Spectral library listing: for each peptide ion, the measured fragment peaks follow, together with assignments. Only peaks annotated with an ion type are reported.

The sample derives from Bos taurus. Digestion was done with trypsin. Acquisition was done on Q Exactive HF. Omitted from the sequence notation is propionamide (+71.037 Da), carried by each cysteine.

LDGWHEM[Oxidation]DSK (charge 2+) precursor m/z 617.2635
-----
[86.097, 863] [immonium L/I];
[102.055, 119] [immonium E];
[110.071, 109] [immonium H];
[129.103, 470] [y1-H2O];
[130.086, 170] [y1-NH3];
[147.113, 229] [y1];
[159.091, 193] [immonium W];
[201.123, 122] [a2];
[229.118, 210] [b2];
[234.145, 999] [y2];
[244.109, 99] [internal GW];
[286.138, 93] [b3];
[381.165, 76] [internal GWH];
[381.657, 145] [y6++];
[471.205, 81] [y8-CH4SO++];
[496.207, 97] [y4];
[503.208, 548] [y8++];
[528.721, 177] [y9-CH4SO++];
[560.721, 275] [y9++];
[608.253, 121] [p-H2O++];
[609.284, 113] [b5];
[625.248, 191] [y5];
[698.307, 150] [y6-CH4SO];
[762.311, 337] [y6];
[936.381, 147] [b8-CH4SO];
[1000.374, 141] [b8];
[1005.408, 86] [y8]
-----
Certainty: 0.99

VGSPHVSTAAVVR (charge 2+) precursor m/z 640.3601
-----
[110.072, 112] [immonium H];
[129.102, 143] [a2];
[157.098, 60] [b2];
[175.119, 235] [y1];
[187.108, 176] [internal VS];
[235.119, 342] [internal PH];
[237.134, 80] [internal HV];
[334.187, 77] [internal PHV];
[470.273, 387] [y9++];
[478.242, 172] [b5];
[518.799, 999] [y10++];
[549.315, 114] [a6];
[553.309, 195] [b12++];
[562.314, 103] [y11++];
[577.313, 99] [b6];
[590.824, 137] [y12++];
[616.379, 132] [y6];
[631.351, 170] [p-H2O++];
[664.350, 82] [b7];
[703.409, 725] [y7];
[802.478, 617] [y8];
[939.540, 120] [y9];
[1036.598, 80] [y10]
-----
Certainty: 0.99